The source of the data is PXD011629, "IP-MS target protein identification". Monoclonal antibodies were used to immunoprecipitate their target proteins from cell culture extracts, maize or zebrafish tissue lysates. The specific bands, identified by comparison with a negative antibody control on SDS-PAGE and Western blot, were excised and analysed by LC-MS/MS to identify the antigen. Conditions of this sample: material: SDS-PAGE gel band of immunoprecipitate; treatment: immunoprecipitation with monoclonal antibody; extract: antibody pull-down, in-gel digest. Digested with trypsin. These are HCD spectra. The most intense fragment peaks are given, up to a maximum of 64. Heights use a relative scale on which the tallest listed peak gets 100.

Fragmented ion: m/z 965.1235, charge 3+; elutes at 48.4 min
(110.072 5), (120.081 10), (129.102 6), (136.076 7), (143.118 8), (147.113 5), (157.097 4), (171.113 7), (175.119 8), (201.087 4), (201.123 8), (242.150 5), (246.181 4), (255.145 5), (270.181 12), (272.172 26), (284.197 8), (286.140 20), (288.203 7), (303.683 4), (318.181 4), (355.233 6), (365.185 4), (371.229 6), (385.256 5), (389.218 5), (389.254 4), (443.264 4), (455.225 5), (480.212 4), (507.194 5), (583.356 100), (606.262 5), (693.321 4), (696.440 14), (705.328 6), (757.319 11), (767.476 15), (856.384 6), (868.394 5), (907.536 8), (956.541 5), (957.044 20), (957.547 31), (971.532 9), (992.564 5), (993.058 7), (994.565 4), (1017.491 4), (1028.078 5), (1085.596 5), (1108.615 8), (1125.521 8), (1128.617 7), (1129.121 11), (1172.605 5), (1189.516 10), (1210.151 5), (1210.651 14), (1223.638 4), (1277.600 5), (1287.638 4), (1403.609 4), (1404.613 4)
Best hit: VGLFAEM(ox)THFQAEEDGGSGM(ox)ALPTLPR
Assignment confidence: highly likely
Modified residues: oxidation on M7 and oxidation on M20 | Elemental formula: C125H193N33O42S2 | Calculated monoisotopic mass: 2892.3422 Da | Error: +2.2 ppm | Explained intensity: 50% | Bond coverage: 12 of 26 | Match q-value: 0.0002 | Source protein: Rho guanine nucleotide exchange factor 2 (ARHGEF2, Q92974) | Protein positions: 612-638 | Measured neutral mass: 2892.349 Da | Order not fixed by the main ion series: V1-G2, F4-Q11, A12-E14, G16-S18, G19-M20, P23-T24
Labelled peaks:
y5: 583.356
y2: 272.172
y7: 767.476
y6: 696.440
b3: 270.181
immonium F: 120.081
y9: 971.532
internal GL-CO: 143.118
y1: 175.119
y12-CH4SO: 1108.615
y9-CH4SO: 907.536
internal GL: 171.113
a2: 129.102
y2-NH3: 255.145
immonium H: 110.072
b11: 1277.600
y12: 1172.605
y3: 385.256
internal GLFA: 389.218
internal GLF: 318.181
y13-CH4SO: 1223.638
y13: 1287.638
y10-CH4SO: 994.565
b2: 157.097
internal AE: 201.087